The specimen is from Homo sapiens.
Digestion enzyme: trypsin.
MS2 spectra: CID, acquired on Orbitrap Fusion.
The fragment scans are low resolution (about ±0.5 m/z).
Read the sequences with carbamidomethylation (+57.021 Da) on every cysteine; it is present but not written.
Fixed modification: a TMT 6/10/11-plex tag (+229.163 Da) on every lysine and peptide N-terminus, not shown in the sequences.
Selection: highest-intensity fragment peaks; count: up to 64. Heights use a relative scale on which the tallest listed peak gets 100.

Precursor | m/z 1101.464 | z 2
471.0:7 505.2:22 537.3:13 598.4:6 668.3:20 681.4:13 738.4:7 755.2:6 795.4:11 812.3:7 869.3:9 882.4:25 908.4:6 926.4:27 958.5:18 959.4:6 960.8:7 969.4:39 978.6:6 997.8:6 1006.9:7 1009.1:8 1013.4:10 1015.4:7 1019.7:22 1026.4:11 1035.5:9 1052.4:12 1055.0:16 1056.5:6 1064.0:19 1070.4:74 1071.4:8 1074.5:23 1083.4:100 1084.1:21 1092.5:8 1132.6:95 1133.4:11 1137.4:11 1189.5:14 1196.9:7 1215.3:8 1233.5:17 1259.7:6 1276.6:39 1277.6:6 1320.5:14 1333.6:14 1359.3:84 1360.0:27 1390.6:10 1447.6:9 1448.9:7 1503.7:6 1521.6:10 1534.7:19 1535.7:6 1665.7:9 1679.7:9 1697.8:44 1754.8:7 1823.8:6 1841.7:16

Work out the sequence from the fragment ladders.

Since the precursor at m/z 1101.464 has charge 2+, its neutral mass is 2200.913 Da.

y series, reading in from the C-terminus, initial value water plus a proton (19.018):
y? 505.2: +486.2 = a mass that would fit E + K(+229.16)
y? 668.3: +163.1 = Y
y? 755.2: +86.9 = S
y? 812.3: +57.1 = G
y? 869.3: +57.0 = G
y? 926.4: +57.1 = G
y? 1013.4: +87.0 = S
y? 1070.4: +57.0 = G
y? 1233.5: +163.1 = Y
y? 1320.5: +87.0 = S
y? 1521.6: +201.1 = a mass that would fit N + S
y? 1665.7: +144.1 = a mass that would fit G + S
Last y ion to whole peptide (MH+): 536.2 = a mass that would fit C(+57.02) + F, or C(+57.02) + M(+15.99), after taking off the terminal +229.16

Reading from the N-terminal end, the b series starts at a proton (1.007):
b? 537.3: +536.3 = a mass that would fit C(+57.02) + F, or C(+57.02) + M(+15.99), after taking off the terminal +229.16
b? 681.4: +144.1 = a mass that would fit G + S
b? 738.4: +57.0 = G
b? 795.4: +57.0 = G
b? 882.4: +87.0 = S
b? 969.4: +87.0 = S
b? 1132.6: +163.2 = Y
b? 1189.5: +56.9 = G
b? 1276.6: +87.1 = S
b? 1333.6: +57.0 = G
b? 1390.6: +57.0 = G
b? 1447.6: +57.0 = G
b? 1534.7: +87.1 = S
b? 1697.8: +163.1 = Y
b? 1754.8: +57.0 = G
b? 1841.7: +86.9 = S
From the end of the b ladder to the whole peptide (MH+, less water): 342.2 = a mass that would fit R + W

That gives {536.3}{144.1}GGSSYGSGGGSYGS{342.2}; these steps do not settle the rest.

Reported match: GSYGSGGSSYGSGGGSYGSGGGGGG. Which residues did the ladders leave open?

[TMT6plex]-GSY weighs 536.280, for the gap of 536.3.
GS weighs 144.053, for the gap of 144.1.
GGGGGG weighs 342.129, for the gap of 342.2.
Peptide mass: 2200.910 Da (calculated).

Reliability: 99%
What each peak is:
- 505.2: y8+
- 668.3: y9+
- 755.2: y10+
- 812.3: y11+
- 869.3: y12+
- 926.4: y13+
- 1013.4: y14+
- 1070.4: y15+
- 1233.5: y16+
- 1320.5: y17+
- 1521.6: y20+
- 1665.7: y22+
- 537.3: b3+
- 681.4: b5+
- 738.4: b6+
- 795.4: b7+
- 882.4: b8+
- 969.4: b9+
- 1132.6: b10+
- 1189.5: b11+
- 1276.6: b12+
- 1333.6: b13+
- 1390.6: b14+
- 1447.6: b15+
- 1534.7: b16+
- 1697.8: b17+
- 1754.8: b18+
- 1841.7: b19+
- 908.4: y13-H2O+
- 1052.4: y15-H2O+
- 1503.7: y20-H2O+
- 1679.7: b17-H2O+
- 1823.8: b19-H2O+
- 1092.5: parent-H2O++
- 1071.4: y15+ M+1
- 1133.4: b10+ M+1
- 1277.6: b12+ M+1
- 1535.7: b16+ M+1